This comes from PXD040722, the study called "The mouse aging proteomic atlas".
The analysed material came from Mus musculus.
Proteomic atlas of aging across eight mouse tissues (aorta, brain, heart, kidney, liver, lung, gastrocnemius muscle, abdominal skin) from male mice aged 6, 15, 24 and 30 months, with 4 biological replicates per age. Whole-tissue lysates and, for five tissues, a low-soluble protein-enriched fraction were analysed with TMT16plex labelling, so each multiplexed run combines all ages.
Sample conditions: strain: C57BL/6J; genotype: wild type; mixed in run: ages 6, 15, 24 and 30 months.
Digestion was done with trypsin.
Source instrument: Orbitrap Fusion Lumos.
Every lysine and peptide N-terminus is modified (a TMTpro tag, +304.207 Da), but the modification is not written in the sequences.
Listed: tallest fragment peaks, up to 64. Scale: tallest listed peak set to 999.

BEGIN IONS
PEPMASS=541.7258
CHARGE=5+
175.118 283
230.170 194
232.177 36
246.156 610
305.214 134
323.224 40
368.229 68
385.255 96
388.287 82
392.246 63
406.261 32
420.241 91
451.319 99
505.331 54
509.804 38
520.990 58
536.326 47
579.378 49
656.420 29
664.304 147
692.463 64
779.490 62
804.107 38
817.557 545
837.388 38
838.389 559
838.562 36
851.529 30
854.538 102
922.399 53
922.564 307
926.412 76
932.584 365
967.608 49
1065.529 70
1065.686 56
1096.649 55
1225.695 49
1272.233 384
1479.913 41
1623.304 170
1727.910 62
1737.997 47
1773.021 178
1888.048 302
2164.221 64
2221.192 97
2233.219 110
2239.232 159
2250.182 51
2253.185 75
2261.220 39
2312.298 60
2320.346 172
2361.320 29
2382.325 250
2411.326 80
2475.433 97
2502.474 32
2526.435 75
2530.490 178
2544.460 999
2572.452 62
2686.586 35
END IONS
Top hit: TKEEEKDDKPIR - 99%
Explained intensity: 30%; Cleavages seen: 9 of 11; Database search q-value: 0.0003; Protein match: 26S proteasome regulatory subunit 7 (Psmc2, P46471); Location: 12-23; Species: Mus musculus; Stretches of unproven order: K6-D7, P10-I11
Peak identities:
mz,ion
175.12,y1+
305.21,tag ion
368.23,y3-NH3+
385.26,y3+
406.26,b1+
817.56,y4+
838.56,b2+
932.58,y5+
967.61,b3+
1096.65,b4+
1225.70,b5+
1479.91,y7+
1738.00,y9+
1773.02,b7+
1888.05,b8+
2320.35,b9+
2530.49,b11+